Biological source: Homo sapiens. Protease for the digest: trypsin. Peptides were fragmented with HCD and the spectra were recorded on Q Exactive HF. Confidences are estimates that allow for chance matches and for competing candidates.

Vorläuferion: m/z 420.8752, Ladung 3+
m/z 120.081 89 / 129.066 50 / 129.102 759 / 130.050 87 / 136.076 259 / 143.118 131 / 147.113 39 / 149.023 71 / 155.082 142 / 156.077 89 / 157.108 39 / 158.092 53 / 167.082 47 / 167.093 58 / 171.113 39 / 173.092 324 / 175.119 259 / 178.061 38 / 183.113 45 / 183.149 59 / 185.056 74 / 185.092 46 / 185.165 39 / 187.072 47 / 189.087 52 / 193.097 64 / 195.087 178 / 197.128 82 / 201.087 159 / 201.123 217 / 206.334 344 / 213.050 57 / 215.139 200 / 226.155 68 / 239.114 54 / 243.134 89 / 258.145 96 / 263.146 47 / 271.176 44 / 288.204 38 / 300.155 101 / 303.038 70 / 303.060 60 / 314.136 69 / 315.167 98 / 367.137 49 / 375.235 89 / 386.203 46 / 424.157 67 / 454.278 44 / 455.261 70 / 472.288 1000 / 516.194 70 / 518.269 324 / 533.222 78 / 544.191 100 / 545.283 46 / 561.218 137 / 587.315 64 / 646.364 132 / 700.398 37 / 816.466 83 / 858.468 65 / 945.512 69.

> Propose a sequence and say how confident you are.
1. DNHGHIDPSLR, probability 0.99

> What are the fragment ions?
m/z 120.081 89 ? / 129.066 50 ? / 129.102 759 ? / 130.050 87 ? / 136.076 259 ? / 143.118 131 ? / 147.113 39 ? / 149.023 71 ? / 155.082 142 ? / 156.077 89 ? / 157.108 39 y1-H2O / 158.092 53 y1-NH3 / 167.082 47 ? / 167.093 58 ? / 171.113 39 ? / 173.092 324 ? / 175.119 259 y1 / 178.061 38 ? / 183.113 45 ? / 183.149 59 ? / 185.056 74 ? / 185.092 46 ? / 185.165 39 ? / 187.072 47 ? / 189.087 52 ? / 193.097 64 ? / 195.087 178 ? / 197.128 82 ? / 201.087 159 ? / 201.123 217 ? / 206.334 344 ? / 213.050 57 b2-NH3 / 215.139 200 ? / 226.155 68 ? / 239.114 54 ? / 243.134 89 ? / 258.145 96 ? / 263.146 47 ? / 271.176 44 y2-NH3 / 288.204 38 y2 / 300.155 101 ? / 303.038 70 ? / 303.060 60 ? / 314.136 69 ? / 315.167 98 ? / 367.137 49 b3 / 375.235 89 y3 / 386.203 46 ? / 424.157 67 b4 / 454.278 44 y4-H2O / 455.261 70 y4-NH3 / 472.288 1000 y4 / 516.194 70 ? / 518.269 324 ? / 533.222 78 a5 / 544.191 100 b5-NH3 / 545.283 46 ? / 561.218 137 b5 / 587.315 64 y5 / 646.364 132 ? / 700.398 37 y6 / 816.466 83 ? / 858.468 65 ? / 945.512 69 ?.

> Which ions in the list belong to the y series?
y1, y2, y3, y4, y5 and y6.

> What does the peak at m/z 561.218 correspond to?
Ion b5 is the peak at m/z 561.218: the first 5 residues (DNHGH), charge 1+.

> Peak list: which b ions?
b3, b4 and b5.